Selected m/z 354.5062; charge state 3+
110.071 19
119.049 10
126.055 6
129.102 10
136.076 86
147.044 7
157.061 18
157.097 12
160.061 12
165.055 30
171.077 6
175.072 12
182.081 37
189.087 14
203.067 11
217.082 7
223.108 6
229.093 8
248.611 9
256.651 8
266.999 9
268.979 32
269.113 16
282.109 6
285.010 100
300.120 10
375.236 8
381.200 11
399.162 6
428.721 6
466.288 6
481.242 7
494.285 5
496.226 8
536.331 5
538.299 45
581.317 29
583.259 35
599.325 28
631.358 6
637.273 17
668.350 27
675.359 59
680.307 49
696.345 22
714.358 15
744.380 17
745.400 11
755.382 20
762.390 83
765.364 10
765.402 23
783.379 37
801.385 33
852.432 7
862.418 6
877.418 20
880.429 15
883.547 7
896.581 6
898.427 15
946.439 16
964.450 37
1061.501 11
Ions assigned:
- 110.071: imm. H
- 136.076: imm. Y
- 157.097: a(2)
- 175.072: internal SD-CO
- 182.081: y(1)
- 203.067: internal SD
- 269.113: y(2)
- 282.109: b(3)-H2O
- 300.120: b(3)
- 381.200: internal SHR
- 494.285: internal SHRL
- 496.226: internal DSHR
- 538.299: y(4)
- 675.359: y(5)
- 680.307: b(6)
- 744.380: y(6)-H2O
- 762.390: y(6)
- 852.432: a(8)
- 862.418: b(8)-H2O
- 877.418: y(7)
- 880.429: b(8)
- 946.439: y(8)-H2O
- 964.450: y(8)
- 1061.501: prec
Likeliest peptide: PSDSHRLSY
How sure: confident, 99%
PTMs: none
Formula: C45H68N14O16
Calculated monoisotopic mass: 1060.4938 Da
Mass error: +2.8 ppm
Intensity explained: 47%
Bonds covered: 8 of 8
Source protein: Neuropeptide Y receptor type 1 (NPY1R, P25929)
Measured neutral mass: 1060.497 Da
Order not shown by the fragments: none

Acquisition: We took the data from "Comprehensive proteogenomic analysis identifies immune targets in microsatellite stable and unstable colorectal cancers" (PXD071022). Sample source (organism): Homo sapiens. The sample: material: primary tumor tissue (colon); clinical group: colorectal signet ring cell carcinoma; extract: HLA class I peptides (W6/32 immunoprecipitation). Protease: none. Instrument: Orbitrap Ascend.